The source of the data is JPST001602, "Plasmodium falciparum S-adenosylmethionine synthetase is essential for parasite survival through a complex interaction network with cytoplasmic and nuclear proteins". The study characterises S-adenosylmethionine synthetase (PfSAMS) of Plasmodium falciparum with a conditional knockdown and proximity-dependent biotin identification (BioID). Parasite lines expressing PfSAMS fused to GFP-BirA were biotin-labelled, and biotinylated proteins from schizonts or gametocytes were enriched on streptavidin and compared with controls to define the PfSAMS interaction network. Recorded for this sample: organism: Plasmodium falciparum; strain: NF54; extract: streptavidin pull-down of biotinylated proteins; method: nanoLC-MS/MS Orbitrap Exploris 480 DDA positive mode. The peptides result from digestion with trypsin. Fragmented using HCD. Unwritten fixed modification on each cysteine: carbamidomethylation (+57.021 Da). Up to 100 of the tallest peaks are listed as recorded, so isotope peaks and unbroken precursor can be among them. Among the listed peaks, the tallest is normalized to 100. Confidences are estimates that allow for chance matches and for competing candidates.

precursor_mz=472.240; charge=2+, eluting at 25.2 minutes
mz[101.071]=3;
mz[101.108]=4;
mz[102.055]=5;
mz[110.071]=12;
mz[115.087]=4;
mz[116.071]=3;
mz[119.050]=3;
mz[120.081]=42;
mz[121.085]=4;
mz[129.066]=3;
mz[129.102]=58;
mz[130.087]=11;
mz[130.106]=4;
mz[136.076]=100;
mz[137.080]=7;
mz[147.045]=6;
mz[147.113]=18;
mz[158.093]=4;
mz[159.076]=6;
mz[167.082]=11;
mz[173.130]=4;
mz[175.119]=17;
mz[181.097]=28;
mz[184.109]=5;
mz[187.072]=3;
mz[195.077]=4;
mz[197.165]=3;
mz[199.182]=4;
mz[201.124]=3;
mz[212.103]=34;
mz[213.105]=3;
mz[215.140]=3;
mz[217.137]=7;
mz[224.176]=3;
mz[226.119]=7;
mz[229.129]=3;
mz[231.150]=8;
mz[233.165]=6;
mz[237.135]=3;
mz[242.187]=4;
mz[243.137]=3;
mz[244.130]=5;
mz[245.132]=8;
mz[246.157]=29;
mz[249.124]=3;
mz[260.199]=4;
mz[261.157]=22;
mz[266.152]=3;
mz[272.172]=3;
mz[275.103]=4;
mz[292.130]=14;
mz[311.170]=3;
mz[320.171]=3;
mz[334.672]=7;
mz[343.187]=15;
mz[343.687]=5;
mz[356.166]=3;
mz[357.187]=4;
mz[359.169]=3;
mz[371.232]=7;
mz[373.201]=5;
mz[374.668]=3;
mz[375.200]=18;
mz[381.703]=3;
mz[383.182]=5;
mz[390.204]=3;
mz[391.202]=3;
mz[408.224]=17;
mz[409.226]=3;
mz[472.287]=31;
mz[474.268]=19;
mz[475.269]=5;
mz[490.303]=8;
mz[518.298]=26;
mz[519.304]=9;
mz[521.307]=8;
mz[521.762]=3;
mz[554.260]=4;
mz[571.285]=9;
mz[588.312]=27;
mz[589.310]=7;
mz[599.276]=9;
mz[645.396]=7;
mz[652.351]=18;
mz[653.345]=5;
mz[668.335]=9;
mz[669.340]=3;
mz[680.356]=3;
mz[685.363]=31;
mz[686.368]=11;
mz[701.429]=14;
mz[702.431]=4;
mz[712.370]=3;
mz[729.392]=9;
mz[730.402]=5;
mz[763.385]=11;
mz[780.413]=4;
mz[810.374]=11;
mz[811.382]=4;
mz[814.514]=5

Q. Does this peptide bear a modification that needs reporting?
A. No, there is none to report.

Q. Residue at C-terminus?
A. K (lysine).

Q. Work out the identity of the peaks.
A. y1 at 147.113 | y2 at 261.157 | y3 at 408.224 | y4 at 521.307 | y5 at 652.351 | y6 at 780.413 | b2 at 292.130 | y1-H2O at 129.102 | y1-NH3 at 130.087 | y2-NH3 at 244.130 | y3-NH3 at 391.202 | y6-NH3 at 763.385 | b2-NH3 at 275.103 | imm. Q at 101.071 | imm. K at 101.108 | imm. F at 120.081 | imm. Y at 136.076 | imm. F isotope at 121.085 | y1-H2O isotope at 130.106 | imm. Y isotope at 137.080 | y3 isotope at 409.226

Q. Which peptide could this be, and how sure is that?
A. YQMIFNK
Confidence: firm, 99%
Lower-ranked matches: none
Probable second peptide in the scan: KIEFPNPNVEAR (3+), giving y1 at 175.119 | b2 at 242.187 | y2 at 246.157 | b3 at 371.232 | y3 at 375.200 | y4 at 474.268 | b4 at 518.298 | y5 at 588.312 | y6 at 685.363 | b6 at 729.392